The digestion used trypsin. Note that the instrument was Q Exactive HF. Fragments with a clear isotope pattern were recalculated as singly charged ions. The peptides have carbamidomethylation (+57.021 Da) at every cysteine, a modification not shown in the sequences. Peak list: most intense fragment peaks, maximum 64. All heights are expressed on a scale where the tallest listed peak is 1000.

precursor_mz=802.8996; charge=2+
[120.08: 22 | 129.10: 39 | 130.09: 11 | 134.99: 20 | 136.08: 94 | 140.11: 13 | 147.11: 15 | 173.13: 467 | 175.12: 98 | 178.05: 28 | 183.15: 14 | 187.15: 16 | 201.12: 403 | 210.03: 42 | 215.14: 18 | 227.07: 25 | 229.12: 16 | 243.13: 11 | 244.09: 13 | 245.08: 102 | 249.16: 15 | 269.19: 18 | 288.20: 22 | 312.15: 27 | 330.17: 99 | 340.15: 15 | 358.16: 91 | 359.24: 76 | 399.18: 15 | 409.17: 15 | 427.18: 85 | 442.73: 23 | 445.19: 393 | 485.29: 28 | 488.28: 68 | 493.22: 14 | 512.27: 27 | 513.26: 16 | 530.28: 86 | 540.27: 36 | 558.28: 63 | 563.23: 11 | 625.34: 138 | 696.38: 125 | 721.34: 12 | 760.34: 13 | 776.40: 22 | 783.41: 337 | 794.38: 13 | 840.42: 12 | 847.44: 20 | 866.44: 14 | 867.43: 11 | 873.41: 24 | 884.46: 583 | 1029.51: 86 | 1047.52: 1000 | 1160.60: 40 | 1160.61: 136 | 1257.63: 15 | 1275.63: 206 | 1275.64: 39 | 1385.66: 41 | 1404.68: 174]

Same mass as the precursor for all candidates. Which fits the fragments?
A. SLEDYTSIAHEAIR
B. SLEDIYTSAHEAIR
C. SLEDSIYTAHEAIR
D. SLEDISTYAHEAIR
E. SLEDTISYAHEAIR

The answer is B. Ion types: b and y; matched: 12 for A, 18 for B, 12 for C, 14 for D and 13 for E.

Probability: 99%
Matched peaks:
175.12  y1
288.20  y2
359.24  y3
488.28  y4
625.34  y5
696.38  y6
783.41  y7
884.46  y8
442.73  y8^2+
1047.52  y9
1160.61  y10
1275.63  y11
1404.68  y12
201.12  b2
330.17  b3
445.19  b4
558.28  b5
721.34  b6
867.43  y8-17
1029.51  y9-18
1257.63  y11-18
312.15  b3-18
427.18  b4-18
540.27  b5-18
173.13  a2
530.28  a5
794.38  precursor-17^2+
215.14  internal LE-28
227.07  internal ED-18
229.12  internal DI
243.13  internal LE
245.08  internal ED
340.15  internal LED-18
358.16  internal LED
136.08  Y immonium